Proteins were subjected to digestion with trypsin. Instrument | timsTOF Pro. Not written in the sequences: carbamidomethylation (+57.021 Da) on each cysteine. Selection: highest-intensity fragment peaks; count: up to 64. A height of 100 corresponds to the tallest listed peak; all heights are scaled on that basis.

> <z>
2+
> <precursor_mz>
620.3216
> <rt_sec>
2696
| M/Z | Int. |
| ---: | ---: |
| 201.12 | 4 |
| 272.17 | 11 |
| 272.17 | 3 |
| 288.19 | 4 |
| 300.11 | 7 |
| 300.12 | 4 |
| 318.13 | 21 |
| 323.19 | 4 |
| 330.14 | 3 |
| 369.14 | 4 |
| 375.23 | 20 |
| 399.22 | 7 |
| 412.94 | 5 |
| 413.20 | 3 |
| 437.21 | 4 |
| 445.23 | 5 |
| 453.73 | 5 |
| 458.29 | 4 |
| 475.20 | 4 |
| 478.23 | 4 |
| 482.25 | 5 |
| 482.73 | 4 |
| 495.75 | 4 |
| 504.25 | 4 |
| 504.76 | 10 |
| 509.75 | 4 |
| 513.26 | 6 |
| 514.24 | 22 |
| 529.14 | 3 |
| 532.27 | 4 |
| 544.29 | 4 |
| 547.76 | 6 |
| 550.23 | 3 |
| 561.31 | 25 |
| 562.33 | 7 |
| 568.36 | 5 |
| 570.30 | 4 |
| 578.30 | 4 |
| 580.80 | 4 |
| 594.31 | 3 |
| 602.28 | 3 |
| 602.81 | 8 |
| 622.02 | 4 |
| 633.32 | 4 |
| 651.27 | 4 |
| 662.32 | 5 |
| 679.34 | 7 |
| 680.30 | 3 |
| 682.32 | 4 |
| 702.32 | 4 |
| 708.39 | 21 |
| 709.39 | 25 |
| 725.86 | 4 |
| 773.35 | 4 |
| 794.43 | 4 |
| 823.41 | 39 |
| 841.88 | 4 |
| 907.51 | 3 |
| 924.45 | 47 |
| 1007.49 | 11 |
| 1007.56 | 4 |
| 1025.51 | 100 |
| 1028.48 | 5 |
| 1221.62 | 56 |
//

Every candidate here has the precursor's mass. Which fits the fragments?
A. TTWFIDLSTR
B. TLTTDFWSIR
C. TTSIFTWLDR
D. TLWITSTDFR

B; TLTTDFWSIR.

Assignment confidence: 99%
What each peak is: 288.19 = a3 | 300.12 = int(TTD-H2O) | 318.13 = int(TTD) | 375.23 = y3 | 399.22 = b4-H2O | 453.73 = y7-H2O^2+ | 504.25 = y8-H2O^2+ | 513.26 = y8^2+ | 514.24 = b5-H2O | 532.27 = b5 | 544.29 = y4-NH3 | 550.23 = int(TDFW) | 561.31 = y4 | 679.34 = b6 | 708.39 = y5 | 823.41 = y6 | 924.45 = y7 | 1007.49 = y8-H2O | 1025.51 = y8